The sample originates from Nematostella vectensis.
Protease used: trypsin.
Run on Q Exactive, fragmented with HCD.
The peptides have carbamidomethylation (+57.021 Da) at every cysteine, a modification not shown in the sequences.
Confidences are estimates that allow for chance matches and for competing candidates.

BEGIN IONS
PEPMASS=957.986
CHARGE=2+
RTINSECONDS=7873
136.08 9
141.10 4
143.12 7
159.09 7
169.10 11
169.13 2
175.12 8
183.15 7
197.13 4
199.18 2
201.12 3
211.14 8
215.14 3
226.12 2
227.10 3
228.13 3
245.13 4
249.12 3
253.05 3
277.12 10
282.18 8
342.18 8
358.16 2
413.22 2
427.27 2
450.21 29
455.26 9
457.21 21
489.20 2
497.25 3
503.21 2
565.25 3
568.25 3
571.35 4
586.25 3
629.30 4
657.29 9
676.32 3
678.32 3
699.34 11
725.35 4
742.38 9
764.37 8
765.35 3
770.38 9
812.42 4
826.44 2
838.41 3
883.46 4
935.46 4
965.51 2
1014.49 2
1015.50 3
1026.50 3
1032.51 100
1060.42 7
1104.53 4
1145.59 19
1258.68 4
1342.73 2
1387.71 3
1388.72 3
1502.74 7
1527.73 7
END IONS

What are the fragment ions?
{"175.12": "y(1) +R", "450.21": "y(4) +GMS", "565.25": "y(5) +D", "765.35": "y(7) +TV", "935.46": "y(9) +GL", "1032.51": "y(10) +P", "1145.59": "y(11) +L", "1258.68": "y(12) +L", "1387.71": "y(13) +E", "1502.74": "y(14) +D", "169.10": "b(2) +AP", "282.18": "b(3) +L", "413.22": "b(4) +M", "657.29": "b(6) +DE", "770.38": "b(7) +L", "883.46": "b(8) +L", "1014.49": "y(10)-18", "1015.50": "y(10)-17", "141.10": "a(2)", "629.30": "a(6)", "742.38": "a(7)", "183.15": "PL-28 internal", "197.13": "LT-18 internal", "201.12": "TV internal", "211.14": "PL internal", "215.14": "LT internal", "245.13": "LM internal", "342.18": "PLM internal", "358.16": "DEL internal", "457.21": "PLMD internal", "489.20": "LMDE internal", "586.25": "PLMDE internal", "699.34": "PLMDEL internal", "1388.72": "y(13) isotope"}

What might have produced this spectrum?
APLMDELLPGLTVDGMSR
Match confidence: 0.99
Other possibilities: nothing close

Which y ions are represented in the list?
y1, y4, y5, y7, y9, y10, y11, y12, y13 and y14.

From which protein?
Coronin (NEMVEDRAFT_v1g206544, A7S473), residues 394 to 411.

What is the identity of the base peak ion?
m/z 1032.51: y(10), the last 10 residues (PGLTVDGMSR), charge 1+.